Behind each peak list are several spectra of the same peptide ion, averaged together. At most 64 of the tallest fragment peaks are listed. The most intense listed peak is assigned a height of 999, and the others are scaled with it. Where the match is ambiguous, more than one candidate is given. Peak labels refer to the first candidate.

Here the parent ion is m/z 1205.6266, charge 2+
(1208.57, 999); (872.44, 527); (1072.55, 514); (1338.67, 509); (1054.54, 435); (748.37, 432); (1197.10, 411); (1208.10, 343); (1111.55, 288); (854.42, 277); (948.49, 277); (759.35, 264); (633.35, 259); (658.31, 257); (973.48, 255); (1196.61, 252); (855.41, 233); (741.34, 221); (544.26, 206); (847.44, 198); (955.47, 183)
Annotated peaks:
y6: 633.35
y7 +D: 748.37
y8 +V: 847.44
y9 +T: 948.49
y10 +Y: 1111.55
y13 +GGL: 1338.67
b5: 544.26
b6 +N: 658.31
b7 +T: 759.35
b8 +L: 872.44
b9 +T: 973.48
b10 +V: 1072.55
b7-18: 741.34
b8-18: 854.42
b8-17: 855.41
b9-18: 955.47
b10-18: 1054.54
parent-18^2+: 1196.61
parent-17^2+: 1197.10
Top candidate: LSTNQNTLTVGGLYTVDSQTAVK
Confidence: almost certain
Modifications: none; Molecular formula: C103H172N28O38; Calculated mass: 2409.2387 Da; Backbone bonds with an ion: 11 of 22; Residues whose order the peaks leave open: L1-Q5, G11-L13, S18-K23

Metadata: Organism of origin: Zea mays. Fragmentation = CID.